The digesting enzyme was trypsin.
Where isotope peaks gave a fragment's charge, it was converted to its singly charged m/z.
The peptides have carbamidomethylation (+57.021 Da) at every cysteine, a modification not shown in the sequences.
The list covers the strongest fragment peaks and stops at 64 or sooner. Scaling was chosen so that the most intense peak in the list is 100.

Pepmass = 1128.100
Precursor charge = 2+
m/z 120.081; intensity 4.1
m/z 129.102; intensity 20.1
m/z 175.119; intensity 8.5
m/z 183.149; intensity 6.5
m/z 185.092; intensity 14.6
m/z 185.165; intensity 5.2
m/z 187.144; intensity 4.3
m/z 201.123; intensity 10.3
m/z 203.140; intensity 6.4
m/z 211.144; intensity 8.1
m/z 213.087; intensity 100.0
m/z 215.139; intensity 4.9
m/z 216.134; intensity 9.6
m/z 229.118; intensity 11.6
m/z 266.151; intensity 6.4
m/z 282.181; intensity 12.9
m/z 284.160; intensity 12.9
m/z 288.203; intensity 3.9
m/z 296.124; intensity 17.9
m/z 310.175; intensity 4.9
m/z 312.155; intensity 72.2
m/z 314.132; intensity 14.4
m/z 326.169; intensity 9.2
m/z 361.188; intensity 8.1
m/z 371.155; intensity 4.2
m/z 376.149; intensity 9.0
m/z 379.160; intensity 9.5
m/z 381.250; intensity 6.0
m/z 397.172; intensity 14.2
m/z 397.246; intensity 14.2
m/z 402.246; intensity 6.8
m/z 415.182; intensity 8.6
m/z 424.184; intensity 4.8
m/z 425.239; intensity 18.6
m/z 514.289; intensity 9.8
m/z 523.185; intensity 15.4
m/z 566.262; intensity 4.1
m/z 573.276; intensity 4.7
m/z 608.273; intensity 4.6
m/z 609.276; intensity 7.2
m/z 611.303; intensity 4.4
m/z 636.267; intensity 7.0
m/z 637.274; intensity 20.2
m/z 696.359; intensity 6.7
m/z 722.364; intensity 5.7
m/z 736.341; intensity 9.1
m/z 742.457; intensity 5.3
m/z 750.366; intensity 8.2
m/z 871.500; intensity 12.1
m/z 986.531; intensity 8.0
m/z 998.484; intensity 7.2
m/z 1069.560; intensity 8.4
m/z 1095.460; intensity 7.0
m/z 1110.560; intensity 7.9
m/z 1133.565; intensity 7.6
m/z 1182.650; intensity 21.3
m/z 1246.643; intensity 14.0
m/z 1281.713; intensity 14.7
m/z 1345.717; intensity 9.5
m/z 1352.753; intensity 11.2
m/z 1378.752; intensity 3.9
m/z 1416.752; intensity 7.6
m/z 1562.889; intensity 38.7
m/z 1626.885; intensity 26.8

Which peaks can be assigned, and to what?
175.119: y_1; 187.144: a_2; 215.139: b_2; 288.203: y_2; 402.246: y_3; 611.303: b_6-H2O; 742.457: y_6; 871.500: y_7; 986.531: y_8; 1069.560: y_9-CH4SO; 1133.565: y_9; 1182.650: y_10-CH4SO; 1246.643: y_10; 1281.713: y_11-CH4SO; 1345.717: y_11; 1352.753: y_12-CH4SO; 1416.752: y_12; 1562.889: y_14-CH4SO; 1626.885: y_14

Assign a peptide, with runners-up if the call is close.
LTPDTTPLAVLM[Oxidation]DENLLNLR
P(correct): 0.99

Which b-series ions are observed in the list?
b2.

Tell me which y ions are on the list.
y1, y2, y3, y6, y7, y8, y9, y10, y11, y12 and y14.

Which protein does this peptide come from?
1-phosphatidylinositol-3-phosphate 5-kinase (LOC118272527, A0A9R0ESZ6, Spodoptera frugiperda), residues 1588 to 1607 (shared; other genes: 1).